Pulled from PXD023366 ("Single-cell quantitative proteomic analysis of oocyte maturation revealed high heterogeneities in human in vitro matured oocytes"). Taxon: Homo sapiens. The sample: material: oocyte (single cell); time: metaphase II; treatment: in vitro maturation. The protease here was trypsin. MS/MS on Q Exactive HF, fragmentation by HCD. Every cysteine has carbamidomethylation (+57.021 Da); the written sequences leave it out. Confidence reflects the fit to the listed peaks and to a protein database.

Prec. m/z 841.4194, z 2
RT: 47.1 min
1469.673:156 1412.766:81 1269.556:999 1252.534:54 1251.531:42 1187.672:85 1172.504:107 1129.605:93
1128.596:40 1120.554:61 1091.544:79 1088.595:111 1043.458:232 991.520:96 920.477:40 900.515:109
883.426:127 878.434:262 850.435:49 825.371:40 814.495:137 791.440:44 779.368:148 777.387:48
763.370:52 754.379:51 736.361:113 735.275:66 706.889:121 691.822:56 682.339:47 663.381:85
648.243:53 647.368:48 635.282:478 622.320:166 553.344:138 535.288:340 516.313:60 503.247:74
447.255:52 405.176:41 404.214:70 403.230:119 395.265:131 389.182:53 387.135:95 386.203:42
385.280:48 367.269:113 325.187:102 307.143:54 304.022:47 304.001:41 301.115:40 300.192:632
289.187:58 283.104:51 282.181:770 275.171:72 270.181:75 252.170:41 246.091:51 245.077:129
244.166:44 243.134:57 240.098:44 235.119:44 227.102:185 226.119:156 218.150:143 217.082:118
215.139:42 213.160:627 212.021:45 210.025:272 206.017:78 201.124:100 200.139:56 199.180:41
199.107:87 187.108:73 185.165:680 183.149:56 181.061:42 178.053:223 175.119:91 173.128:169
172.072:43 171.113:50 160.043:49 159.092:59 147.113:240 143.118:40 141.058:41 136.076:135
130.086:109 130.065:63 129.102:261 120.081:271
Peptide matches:
* IVSLPECFNSPYGAK, probability 0.99
Modified residues: only the fixed ones
Theoretical neutral mass: 1680.8181 Da
Error: +3.6 ppm
Explained intensity: 60%
Bonds covered: 12 of 14
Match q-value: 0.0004
Source protein: Omega-amidase NIT2 (NIT2, Q9NQR4)
Organism: Homo sapiens
Measured neutral mass: 1680.824 Da
Stretches of unproven order: I1-V2, P11-Y12
Matched peaks:
immonium F 120.08
y_1-H2O 129.10
y_1-NH3 130.09
immonium Y 136.08
y_1 147.11
a_2 185.17
internal VS 187.11
internal PE-CO 199.11
y_2-H2O 200.14
y_2-NH3 201.12
b_2 213.16
y_2 218.15
internal PE 227.10
y_3 275.17
b_3-H2O 282.18
b_3 300.19
internal PEC 387.14
internal PYGA 389.18
b_4-H2O 395.27
internal SPYG 405.18
y_5 535.29
y_6 622.32
y_11 2+ 635.28
internal PECFN 648.24
y_12 2+ 691.82
internal PECFNS 735.28
y_7 736.36
y_8 883.43
y_9 1043.46
y_10 1172.50
y_11-NH3 1252.53
y_11 1269.56
y_13 1469.67